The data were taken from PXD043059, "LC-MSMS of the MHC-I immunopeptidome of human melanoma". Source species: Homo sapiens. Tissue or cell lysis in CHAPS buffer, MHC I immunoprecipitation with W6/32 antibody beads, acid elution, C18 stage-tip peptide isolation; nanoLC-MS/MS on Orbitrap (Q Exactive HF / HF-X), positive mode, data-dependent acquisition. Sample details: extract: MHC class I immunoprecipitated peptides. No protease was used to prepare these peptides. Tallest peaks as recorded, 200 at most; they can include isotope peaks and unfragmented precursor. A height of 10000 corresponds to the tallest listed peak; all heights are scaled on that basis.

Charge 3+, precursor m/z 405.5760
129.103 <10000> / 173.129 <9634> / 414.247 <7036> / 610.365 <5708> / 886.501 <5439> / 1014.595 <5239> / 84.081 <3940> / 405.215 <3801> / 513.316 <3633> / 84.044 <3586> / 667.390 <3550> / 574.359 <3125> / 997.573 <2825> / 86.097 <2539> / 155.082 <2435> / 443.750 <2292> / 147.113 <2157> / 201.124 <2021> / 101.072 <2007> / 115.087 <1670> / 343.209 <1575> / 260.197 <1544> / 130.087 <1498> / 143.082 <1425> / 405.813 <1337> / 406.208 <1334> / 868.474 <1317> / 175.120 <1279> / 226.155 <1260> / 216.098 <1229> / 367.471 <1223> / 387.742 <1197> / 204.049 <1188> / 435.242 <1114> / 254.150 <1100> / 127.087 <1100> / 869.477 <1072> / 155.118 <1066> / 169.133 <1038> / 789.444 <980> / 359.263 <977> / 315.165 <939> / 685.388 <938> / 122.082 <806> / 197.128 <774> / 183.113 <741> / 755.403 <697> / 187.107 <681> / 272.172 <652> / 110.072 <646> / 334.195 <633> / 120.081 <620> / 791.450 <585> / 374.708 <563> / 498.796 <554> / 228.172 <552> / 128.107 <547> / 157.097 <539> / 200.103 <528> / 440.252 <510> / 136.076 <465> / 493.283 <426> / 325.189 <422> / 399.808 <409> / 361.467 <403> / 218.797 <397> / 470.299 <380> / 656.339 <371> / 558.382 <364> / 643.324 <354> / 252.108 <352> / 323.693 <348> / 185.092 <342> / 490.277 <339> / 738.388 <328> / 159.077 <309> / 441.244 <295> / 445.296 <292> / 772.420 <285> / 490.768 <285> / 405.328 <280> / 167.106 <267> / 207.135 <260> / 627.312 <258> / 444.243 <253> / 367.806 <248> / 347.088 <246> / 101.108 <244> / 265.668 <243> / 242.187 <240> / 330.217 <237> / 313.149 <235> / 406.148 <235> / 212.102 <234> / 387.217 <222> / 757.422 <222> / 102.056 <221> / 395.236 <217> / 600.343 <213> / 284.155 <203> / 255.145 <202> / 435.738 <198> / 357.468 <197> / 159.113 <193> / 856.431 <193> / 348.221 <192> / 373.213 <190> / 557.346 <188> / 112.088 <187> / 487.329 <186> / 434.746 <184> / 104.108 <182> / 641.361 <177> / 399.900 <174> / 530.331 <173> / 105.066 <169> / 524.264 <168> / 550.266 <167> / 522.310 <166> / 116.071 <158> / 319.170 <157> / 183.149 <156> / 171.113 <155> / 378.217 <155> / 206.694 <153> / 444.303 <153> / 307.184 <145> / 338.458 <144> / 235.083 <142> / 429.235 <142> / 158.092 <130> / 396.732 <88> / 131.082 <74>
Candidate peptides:
- TVKPSQSQVLK, 99%
Modified residues: none | Calculated mass: 1213.7030 Da | Error: +2.6 ppm | Bond coverage: 8 of 10
What each peak is: 84.044 [imm(Q-NH3)], 84.081 [imm(K-NH3)], 86.097 [imm(L/I)], 101.072 [imm(Q)], 101.108 [imm(K)], 129.103 [y1-H2O], 130.087 [y1-NH3], 147.113 [y1], 173.129 [a2], 183.113 [b2-H2O], 201.124 [b2], 242.187 [y2-H2O], 260.197 [y2], 313.149 [int(PSQ)], 315.165 [int(SQV)], 359.263 [y3], 399.900 [parent-NH3^3+], 434.746 [y8-H2O^2+], 435.242 [y8-NH3^2+], 441.244 [int(KPSQ)], 443.750 [y8^2+], 470.299 [y4-NH3], 487.329 [y4], 498.796 [y9-H2O^2+], 574.359 [y5], 627.312 [int(PSQSQV)], 641.361 [b6], 685.388 [y6-NH3], 772.420 [y7-NH3], 789.444 [y7], 886.501 [y8], 997.573 [y9-NH3], 1014.595 [y9]
Probably co-isolated: AAGPVAAPR/2 at m/z 405.24, with 143.082 [b2], 175.120 [y1], 200.103 [b3], 272.172 [y2], 343.209 [y3], 414.247 [y4], 513.316 [y5], 610.365 [y6], 667.390 [y7]